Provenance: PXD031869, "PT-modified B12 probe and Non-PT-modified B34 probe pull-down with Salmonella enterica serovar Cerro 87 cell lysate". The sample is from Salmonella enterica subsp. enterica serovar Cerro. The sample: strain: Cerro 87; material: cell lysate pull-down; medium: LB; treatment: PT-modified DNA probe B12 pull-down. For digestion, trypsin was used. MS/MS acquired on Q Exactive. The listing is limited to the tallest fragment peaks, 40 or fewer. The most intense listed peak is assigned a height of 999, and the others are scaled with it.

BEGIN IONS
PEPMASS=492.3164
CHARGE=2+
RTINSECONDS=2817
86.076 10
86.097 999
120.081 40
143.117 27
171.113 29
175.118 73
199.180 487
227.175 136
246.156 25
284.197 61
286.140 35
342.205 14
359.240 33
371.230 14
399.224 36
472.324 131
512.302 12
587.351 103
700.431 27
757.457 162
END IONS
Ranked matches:
1) LLGLDLIAR (firm)
PTMs: none
Formula: C45H82N12O12
Theoretical neutral mass: 982.6175 Da
Explained intensity: 97%
Peak identities:
- immonium L/I, 86.097
- internal LG-CO, 143.117
- internal LG, 171.113
- y1, 175.118
- a2, 199.180
- b2, 227.175
- y2, 246.156
- b3, 284.197
- internal GLD, 286.140
- y6-NH3 2+, 342.205
- y3, 359.240
- internal LGLD, 399.224
- y4, 472.324
- y5, 587.351
- y6, 700.431
- y7, 757.457